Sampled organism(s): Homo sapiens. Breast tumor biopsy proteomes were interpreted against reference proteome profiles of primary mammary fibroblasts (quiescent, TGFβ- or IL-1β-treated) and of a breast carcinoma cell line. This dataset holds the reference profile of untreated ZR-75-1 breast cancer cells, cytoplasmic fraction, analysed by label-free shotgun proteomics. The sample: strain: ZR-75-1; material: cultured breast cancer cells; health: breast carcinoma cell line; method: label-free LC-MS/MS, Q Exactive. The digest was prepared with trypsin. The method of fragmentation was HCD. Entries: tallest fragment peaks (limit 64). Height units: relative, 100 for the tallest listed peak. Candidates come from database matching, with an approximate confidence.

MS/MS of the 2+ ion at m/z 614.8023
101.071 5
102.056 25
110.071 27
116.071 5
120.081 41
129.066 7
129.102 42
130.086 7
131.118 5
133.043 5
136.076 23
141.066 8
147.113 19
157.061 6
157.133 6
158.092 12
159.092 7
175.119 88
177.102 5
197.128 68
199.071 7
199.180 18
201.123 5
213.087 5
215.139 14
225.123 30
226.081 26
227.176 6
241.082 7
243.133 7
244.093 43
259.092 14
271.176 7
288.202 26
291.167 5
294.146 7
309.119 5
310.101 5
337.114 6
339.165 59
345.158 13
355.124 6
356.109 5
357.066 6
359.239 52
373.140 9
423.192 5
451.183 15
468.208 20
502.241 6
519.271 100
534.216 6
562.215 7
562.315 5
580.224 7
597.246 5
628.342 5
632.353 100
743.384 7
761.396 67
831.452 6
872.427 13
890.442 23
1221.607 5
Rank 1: [Gln->pyro-Glu]-QLNEELC[Carbamidomethyl]ALR (firm, 99%)
PTMs: cyclisation to pyroglutamate on the N-terminus and carbamidomethylation on C7; Molecular formula: C51H85N15O18S; Share of listed intensity explained: 72%; Bonds covered: 8 of 9; Protein: Protein WWC3 (WWC3, Q9ULE0); Organism: Homo sapiens; Neutral mass: 1227.590 Da
What each peak is: y1 at 175.119, y2 at 288.202, y3 at 359.239, y4 at 519.271, y5 at 632.353, y6 at 761.396, y7 at 890.442, b2 at 225.123, b3 at 339.165, b4 at 468.208, b5 at 597.246, y1-NH3 at 158.092, y2-NH3 at 271.176, y4-NH3 at 502.241, y6-H2O at 743.384, y7-H2O at 872.427, b4-NH3 at 451.183, b5-NH3 at 580.224, a2 at 197.128, internal EL-CO at 215.139, internal NE-H2O at 226.081, internal EE-H2O at 241.082, internal EL at 243.133, internal NE at 244.093, internal EE at 259.092, internal LC[Carbamidomethyl]A at 345.158, Q immonium at 101.071, E immonium at 102.056, C(cam) immonium at 133.043